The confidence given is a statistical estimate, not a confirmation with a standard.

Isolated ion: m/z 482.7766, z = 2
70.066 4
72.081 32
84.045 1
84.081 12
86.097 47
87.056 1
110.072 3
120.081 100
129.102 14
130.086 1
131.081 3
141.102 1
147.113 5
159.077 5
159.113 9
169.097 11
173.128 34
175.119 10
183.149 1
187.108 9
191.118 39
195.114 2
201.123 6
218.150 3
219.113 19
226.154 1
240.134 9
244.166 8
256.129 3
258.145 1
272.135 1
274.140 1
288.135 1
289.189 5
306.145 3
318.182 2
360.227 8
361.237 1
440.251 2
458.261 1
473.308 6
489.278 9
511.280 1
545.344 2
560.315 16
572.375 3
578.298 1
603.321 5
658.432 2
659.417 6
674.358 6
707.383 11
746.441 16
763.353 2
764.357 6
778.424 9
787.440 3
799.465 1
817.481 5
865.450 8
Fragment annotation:
- imm. F, 120.081
- imm. L/I, 86.097
- a_2, 191.118
- imm. V, 72.081
- b_2, 219.113
- y_8, 746.441
- y_1-H2O, 129.102
- imm. K-NH3, 84.081
- internal SV-H2O, 169.097
- internal SV-CO, 159.113
- internal SV, 187.108
- y_4, 360.227
- y_2-NH3, 201.123
- y_5, 473.308
- y_3, 289.189
- y_1, 147.113
- y_9, 817.481
- internal AS, 159.077
- y_6, 572.375
- b_3, 306.145
- internal AS-CO, 131.081
- internal SSV-H2O, 256.129
- y_2, 218.150
- internal SSV, 274.140
- y_1-NH3, 130.086
- y_9-H2O, 799.465
- b_3-H2O, 288.135
Hits:
1. FASSVLAAAK (0.99)
Chemical formula: C44H73N11O13 | Share of listed intensity explained: 68% | Precursor neutral mass: 963.539 Da | Order not shown by the fragments: none
Apparently also in the isolation window: KVFGIILAGGEGKR/3 at m/z 482.29, with y_1 175.119, y_4 489.278, b_5 545.344, y_6 603.321, b_6 658.432, y_7 674.358, y_8 787.440

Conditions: The origin of the sample is Microbacterium sp. Digest: trypsin. Instrument used: Q Exactive HF.